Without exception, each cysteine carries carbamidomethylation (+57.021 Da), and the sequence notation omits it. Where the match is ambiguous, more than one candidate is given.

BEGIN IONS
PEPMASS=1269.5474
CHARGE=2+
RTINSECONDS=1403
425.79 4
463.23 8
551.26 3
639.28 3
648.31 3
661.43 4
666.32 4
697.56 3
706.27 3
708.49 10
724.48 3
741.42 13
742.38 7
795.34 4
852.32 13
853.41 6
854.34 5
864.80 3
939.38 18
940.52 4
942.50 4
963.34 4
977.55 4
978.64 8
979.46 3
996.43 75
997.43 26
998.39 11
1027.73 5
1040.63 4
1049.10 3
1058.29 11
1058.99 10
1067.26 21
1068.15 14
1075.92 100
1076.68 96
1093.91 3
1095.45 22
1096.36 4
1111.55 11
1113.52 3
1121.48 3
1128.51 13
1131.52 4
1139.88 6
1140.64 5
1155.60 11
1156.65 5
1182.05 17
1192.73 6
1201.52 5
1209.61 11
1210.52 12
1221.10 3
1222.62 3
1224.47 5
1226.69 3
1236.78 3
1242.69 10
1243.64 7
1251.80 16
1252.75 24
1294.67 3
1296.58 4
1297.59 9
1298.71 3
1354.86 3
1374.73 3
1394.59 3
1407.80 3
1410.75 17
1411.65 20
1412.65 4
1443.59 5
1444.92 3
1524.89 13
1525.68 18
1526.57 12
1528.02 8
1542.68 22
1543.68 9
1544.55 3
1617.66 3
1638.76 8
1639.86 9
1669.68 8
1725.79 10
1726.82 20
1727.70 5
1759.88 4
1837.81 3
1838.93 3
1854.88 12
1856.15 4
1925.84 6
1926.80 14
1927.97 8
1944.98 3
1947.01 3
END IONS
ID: ASTGAPGAAESLDNSNVGSGSNMQCR
Certainty: 99%
Formula: C97H160N34O42S2
Monoisotopic mass: 2537.0871 Da
Cleavages seen: 15 of 25
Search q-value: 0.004
From protein: Treble clef zinc finger domain-containing protein (TB927.1.1730, Q4GZ46)
Species: Trypanosoma brucei
Precursor neutral mass: 2537.080 Da
Peptide ends: one end was not made by the enzyme
Residues the ladder does not order: A1-G4, P6-A8, E10-S11, L12-D13, G20-S21, Q24-R26
Matched peaks:
m/z 463.23: y3
m/z 666.32: b9-H2O
m/z 708.49: y5
m/z 852.32: y7
m/z 853.41: y7 13C
m/z 939.38: y8
m/z 940.52: y8 13C
m/z 996.43: y9
m/z 997.43: y9 13C
m/z 1075.92: y21++
m/z 1095.45: y10
m/z 1096.36: y10 13C
m/z 1111.55: y22++
m/z 1128.51: b13
m/z 1209.61: y11
m/z 1224.47: b14-H2O
m/z 1242.69: b14
m/z 1243.64: b14 13C
m/z 1296.58: y12
m/z 1410.75: y13
m/z 1443.59: b16
m/z 1525.68: y14 or b17-NH3
m/z 1542.68: b17
m/z 1543.68: b17 13C
m/z 1638.76: y15
m/z 1639.86: y15 13C
m/z 1669.68: b19-NH3
m/z 1725.79: y16 or b20-H2O
m/z 1726.82: b20-NH3
m/z 1727.70: b20-NH3 13C
m/z 1837.81: y17-NH3
m/z 1838.93: y17-NH3 13C
m/z 1854.88: y17
m/z 1925.84: y18
m/z 1926.80: b22-H2O
m/z 1927.97: b22-H2O 13C
m/z 1944.98: b22

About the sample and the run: The sample was obtained from Trypanosoma brucei brucei TREU927. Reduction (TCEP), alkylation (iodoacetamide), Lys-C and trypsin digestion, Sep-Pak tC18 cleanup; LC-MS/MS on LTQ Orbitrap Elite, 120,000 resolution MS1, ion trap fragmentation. Proteolytic enzyme: trypsin. Measurements were performed with LTQ Orbitrap Elite as the instrument. Fragment tolerance: 0.5 m/z.